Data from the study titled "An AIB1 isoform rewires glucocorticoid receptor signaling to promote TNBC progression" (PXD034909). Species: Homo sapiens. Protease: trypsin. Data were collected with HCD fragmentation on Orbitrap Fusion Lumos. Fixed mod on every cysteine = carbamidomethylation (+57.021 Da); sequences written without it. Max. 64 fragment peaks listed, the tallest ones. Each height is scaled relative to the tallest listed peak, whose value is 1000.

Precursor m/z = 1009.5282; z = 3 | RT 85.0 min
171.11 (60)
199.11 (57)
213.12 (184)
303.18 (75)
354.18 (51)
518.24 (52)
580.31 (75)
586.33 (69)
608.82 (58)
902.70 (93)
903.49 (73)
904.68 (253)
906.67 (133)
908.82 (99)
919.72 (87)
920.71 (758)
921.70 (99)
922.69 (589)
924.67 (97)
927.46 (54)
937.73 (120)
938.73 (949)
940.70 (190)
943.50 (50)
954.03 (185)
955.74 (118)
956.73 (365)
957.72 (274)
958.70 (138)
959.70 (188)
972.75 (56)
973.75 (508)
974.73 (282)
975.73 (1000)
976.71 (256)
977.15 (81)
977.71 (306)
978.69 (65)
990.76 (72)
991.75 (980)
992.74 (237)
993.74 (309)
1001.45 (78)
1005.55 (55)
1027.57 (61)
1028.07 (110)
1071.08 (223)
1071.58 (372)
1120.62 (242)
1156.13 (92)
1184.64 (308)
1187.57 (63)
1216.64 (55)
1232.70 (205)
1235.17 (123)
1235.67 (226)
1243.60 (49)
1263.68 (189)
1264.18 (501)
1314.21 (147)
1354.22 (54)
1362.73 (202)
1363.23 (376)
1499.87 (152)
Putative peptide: GMNPTGTGAVSFPRPGGLLGPGPGPGPTLNPR - probable, 90%
PTMs: none | Calculated monoisotopic mass: 3025.5556 Da | Cleavages seen: 13 of 31 | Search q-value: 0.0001 | Species: Homo sapiens | Observed mass: 3025.563 Da | Order not fixed by the main ion series: G1-N3, P13-L19, P21-G22, P23-R32
Ion assignments:
1264.18	y27++ iso1
1363.23	y29++ iso1
1071.58	y22++ iso1
1184.64	y25++
1120.62	y23++
1235.67	y26++ iso1
1071.08	y22++
1362.73	y29++
1263.68	y27++
954.03	y20++
1314.21	y28++
1235.17	y26++
1028.07	y21++ iso1
908.82	y29+++
1156.13	y24++
580.31	y12++
1027.57	y21++
608.82	y13++
1005.55	y10
1216.64	y13
1354.22	y29-NH3++